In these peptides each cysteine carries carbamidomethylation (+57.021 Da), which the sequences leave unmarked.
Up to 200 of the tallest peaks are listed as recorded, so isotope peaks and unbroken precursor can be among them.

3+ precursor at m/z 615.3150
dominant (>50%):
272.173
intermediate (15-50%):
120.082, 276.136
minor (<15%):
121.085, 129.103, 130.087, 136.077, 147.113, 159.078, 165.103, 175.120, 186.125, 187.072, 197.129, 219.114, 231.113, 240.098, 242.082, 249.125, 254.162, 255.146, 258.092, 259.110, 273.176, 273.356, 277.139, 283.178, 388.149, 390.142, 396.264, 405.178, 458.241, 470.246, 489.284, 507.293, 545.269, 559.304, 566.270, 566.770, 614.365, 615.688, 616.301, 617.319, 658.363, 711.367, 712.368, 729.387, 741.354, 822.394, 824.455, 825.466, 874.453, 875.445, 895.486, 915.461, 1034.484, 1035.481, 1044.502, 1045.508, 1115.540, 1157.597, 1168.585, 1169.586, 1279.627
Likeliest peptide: FQEPGKIEGEIASADPR
Confidence in the match: very strong, 99%
PTMs: none | Formula: C80H126N22O28 | Bond coverage: 10 of 16 | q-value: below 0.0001 | Precursor neutral mass: 1842.923 Da | Order not fixed by the main ion series: F1-Q2, P4-K6, G9-E10, I11-A12, A14-D15
Peak labels: immonium F at 120.082, immonium F iso1 at 121.085, internal AS at 159.078, y1 at 175.120, internal GK at 186.125, internal EG at 187.072, y2-18 at 254.162, y2-17 at 255.146, b2-17 at 259.110, y2 at 272.173, y2 iso1 at 273.176, b2 at 276.136, b2 iso1 at 277.139, internal PGK at 283.178, b3-17 at 388.149, internal PGKI at 396.264, b3 at 405.178, y4 at 458.241, y5 at 545.269, y14-18^2+ at 711.367, y7 at 729.387, y9 at 915.461, y10 at 1044.502, y10 iso1 at 1045.508, b10 at 1115.540, y11 at 1157.597

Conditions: The material is from Arabidopsis thaliana. Experimental condition: strain: Col-0; genotype: wild type; material: seedlings (cotyledons); treatment: lincomycin; time: 6 days after sowing; extract: soluble protein fraction. For digestion, trypsin was used. Instrument used: Q Exactive.